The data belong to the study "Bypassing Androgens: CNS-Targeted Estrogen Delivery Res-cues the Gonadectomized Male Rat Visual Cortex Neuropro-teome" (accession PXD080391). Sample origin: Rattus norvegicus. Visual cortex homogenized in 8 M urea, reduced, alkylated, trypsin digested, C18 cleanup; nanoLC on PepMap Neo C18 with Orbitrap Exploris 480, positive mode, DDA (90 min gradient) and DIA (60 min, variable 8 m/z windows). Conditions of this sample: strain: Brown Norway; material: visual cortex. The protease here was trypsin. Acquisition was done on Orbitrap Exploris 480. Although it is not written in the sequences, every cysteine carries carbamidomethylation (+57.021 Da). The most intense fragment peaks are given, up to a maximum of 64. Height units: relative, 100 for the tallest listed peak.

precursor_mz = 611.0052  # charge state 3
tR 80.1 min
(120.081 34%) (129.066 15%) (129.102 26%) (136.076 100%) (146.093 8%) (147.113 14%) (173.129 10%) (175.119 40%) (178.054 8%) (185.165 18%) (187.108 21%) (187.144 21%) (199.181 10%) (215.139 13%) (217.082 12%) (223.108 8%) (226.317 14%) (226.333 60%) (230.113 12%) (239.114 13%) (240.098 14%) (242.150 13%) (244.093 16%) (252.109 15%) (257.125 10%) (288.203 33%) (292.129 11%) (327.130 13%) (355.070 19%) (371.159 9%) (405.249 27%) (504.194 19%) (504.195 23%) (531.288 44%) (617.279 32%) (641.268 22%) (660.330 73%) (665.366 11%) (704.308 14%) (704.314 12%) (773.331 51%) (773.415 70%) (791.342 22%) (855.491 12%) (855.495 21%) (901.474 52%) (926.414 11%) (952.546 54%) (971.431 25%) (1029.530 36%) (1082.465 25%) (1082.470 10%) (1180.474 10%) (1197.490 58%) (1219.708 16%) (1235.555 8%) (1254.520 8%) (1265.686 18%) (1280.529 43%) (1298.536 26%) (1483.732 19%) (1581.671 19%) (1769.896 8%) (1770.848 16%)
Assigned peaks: 147.113 -> y1 +K; 855.495 -> y8; 952.546 -> y9 +P; 129.102 -> y1-H2O; 187.108 -> a2; 136.076 -> Imm-Y
Best hit: DVPYPPPLPPAVEAIQK, probability 60% or other, probability 40%
Probably co-isolated: HNHDLSSYQDTIQQLENELR/4 at m/z 610.79, with 175.119 -> y1; 252.109 -> b2; 288.203 -> y2; 504.195 -> b4; 531.288 -> y4; 617.279 -> b5; 660.330 -> y5; 704.308 -> b6; 773.415 -> y6; 791.342 -> b7; 901.474 -> y7; 1029.530 -> y8; 1082.465 -> b9; 1197.490 -> b10; 1298.536 -> b11